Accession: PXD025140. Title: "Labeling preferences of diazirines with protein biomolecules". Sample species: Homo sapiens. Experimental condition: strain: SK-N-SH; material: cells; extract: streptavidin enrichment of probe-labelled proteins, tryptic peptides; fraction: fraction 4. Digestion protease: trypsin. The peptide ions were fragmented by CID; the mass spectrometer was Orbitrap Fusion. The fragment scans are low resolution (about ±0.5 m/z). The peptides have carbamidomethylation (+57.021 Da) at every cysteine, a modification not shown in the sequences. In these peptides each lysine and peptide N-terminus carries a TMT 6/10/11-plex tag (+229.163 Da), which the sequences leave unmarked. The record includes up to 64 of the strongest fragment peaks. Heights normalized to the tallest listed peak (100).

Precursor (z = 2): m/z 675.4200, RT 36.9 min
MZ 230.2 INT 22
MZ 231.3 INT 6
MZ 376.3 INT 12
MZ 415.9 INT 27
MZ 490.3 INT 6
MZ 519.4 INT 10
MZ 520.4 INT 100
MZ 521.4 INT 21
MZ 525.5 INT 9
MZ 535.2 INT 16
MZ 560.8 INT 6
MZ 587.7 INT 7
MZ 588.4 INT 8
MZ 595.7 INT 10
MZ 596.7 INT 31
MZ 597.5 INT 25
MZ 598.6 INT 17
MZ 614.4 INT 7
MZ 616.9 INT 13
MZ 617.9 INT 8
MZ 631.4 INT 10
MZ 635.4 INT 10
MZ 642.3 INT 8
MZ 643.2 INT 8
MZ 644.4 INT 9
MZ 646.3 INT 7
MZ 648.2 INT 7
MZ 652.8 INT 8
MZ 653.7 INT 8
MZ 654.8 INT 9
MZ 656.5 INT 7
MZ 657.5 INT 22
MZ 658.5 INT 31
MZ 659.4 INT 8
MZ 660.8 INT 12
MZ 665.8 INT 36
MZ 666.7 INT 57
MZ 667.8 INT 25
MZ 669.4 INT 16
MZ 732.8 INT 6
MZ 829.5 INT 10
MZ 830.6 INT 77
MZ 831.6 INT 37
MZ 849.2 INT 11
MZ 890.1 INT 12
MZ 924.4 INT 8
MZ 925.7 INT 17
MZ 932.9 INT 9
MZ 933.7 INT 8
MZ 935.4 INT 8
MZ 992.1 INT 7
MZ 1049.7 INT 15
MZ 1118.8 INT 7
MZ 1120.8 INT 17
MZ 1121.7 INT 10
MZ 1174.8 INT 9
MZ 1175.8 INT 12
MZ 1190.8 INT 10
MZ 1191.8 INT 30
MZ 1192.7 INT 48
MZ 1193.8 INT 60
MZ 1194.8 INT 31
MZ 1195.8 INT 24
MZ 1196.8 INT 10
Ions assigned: 376.3 [y1] | 520.4 [y3] | 635.4 [y4] | 587.7 [b1] | 658.5 [b2] | 830.6 [b4] | 415.9 [b4^2] | 666.7 [prec-H2O^2] | 521.4 [y3 isotope] | 659.4 [b2 isotope] | 831.6 [b4 isotope]
Likeliest peptide: KAGDGSK [unlikely] / AGKDSGK [unlikely]
The fragments do not clearly separate these candidates.
Precursor neutral mass: 1348.825 Da